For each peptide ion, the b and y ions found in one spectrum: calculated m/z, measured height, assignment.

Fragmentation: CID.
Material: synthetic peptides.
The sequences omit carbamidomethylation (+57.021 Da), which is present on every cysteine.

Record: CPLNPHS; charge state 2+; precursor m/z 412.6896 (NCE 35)
227.606 1 y4++
243.109 23 y2
258.091 14 b2
284.148 8 y5++
332.674 29 y6++
340.162 81 y3
360.168 100 b6++
371.175 36 b3
454.204 27 y4
485.218 21 b4
567.289 49 y5
582.270 8 b5
664.341 15 y6
719.329 2 b6

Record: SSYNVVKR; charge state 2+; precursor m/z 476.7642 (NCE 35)
175.119 26 y1
251.179 19 y4++
303.214 21 y2
308.200 9 y5++
338.135 3 b3
389.708 100 b7++
402.282 59 y3
433.248 34 y7++
452.178 20 b4
501.351 33 y4
551.246 15 b5
615.394 64 y5
650.314 5 b6
778.457 29 y6
865.489 1 y7

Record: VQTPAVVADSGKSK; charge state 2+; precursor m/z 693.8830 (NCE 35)
228.134 9 b2
234.145 3 y2
329.182 21 b3
346.682 1 y7++
362.240 2 y3
419.261 3 y4
426.235 3 b4
445.751 2 y9++
481.269 4 y10++
497.272 2 b5
506.293 22 y5
529.796 24 y11++
577.314 2 b12++
580.320 61 y12++
596.340 10 b6
620.830 12 b13++
621.320 11 y6
644.349 9 y13++
766.446 3 b8
791.426 23 y8
881.473 8 b9
890.494 10 y9
961.531 6 y10
1025.526 2 b11
1058.584 100 y11
1153.621 3 b12
1159.632 41 y12
1240.653 5 b13

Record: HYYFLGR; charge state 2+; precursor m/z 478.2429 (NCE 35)
175.119 1 y1
301.130 58 b2
345.224 3 y3
464.193 5 b3
492.293 14 y4
611.261 2 b4
655.356 100 y5
724.345 2 b5
781.367 2 b6
818.420 48 y6

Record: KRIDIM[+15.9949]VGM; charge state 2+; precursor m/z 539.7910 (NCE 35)
207.080 14 y2
285.203 6 b2
306.148 14 y3
387.221 22 b6++
398.287 4 b3
436.755 100 b7++
453.184 14 y4
465.266 48 b8++
513.314 44 b4
566.268 10 y5
626.398 24 b5
773.434 50 b6
794.379 2 y7
872.502 14 b7
929.524 8 b8
950.480 4 y8

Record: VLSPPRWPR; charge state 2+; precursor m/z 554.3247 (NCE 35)
175.119 26 y1
213.160 18 b2
272.172 21 y2
300.192 8 b3
307.680 5 y4++
356.206 5 y5++
397.245 24 b4
404.732 100 y6++
448.248 76 y7++
458.251 34 y3
467.269 5 b8++
494.297 5 b5
504.791 37 y8++
614.352 5 y4
650.398 37 b6
711.405 8 y5
808.458 24 y6
836.478 18 b7
895.490 21 y7
933.531 13 b8